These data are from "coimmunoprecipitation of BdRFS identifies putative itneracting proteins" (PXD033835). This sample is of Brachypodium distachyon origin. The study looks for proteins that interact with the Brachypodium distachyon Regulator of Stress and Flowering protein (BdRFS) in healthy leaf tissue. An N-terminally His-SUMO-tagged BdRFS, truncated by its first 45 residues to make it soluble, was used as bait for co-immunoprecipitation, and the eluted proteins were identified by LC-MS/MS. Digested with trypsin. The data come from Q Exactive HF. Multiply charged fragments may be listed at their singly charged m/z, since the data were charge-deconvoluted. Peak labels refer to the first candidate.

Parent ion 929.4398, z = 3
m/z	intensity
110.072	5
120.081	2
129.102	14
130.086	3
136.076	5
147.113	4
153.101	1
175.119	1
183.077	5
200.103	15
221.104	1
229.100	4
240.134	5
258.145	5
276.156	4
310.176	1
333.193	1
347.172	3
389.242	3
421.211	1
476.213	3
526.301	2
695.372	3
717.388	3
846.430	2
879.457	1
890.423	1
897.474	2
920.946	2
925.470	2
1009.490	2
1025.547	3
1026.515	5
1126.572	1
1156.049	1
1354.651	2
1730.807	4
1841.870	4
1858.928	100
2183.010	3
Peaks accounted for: 110.072 is H immonium; 120.081 is F immonium; 129.102 is y1-H2O; 130.086 is y1-NH3; 136.076 is Y immonium; 147.113 is y1; 183.077 is b2-NH3; 200.103 is b2; 258.145 is y2-H2O; 276.156 is y2; 347.172 is b3; 389.242 is y3; 421.211 is int(YEK); 476.213 is b4; 526.301 is y4; 717.388 is b6; 846.430 is b7; 879.457 is y7-H2O; 897.474 is y7; 1009.490 is b8; 1025.547 is y8; 1156.049 is y18++; 2183.010 is y17
First choice: AQFEKLEYTEDDYEKELEHIEK
ID confidence: almost certain, 99%
Not ruled out: none close
Mods: none
Calculated monoisotopic mass: 2785.2970 Da
Precursor mass error: +0.2 ppm
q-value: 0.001
Observed mass: 2785.298 Da
Order not shown by the fragments: A1-Q2, T9-E14, E16-E18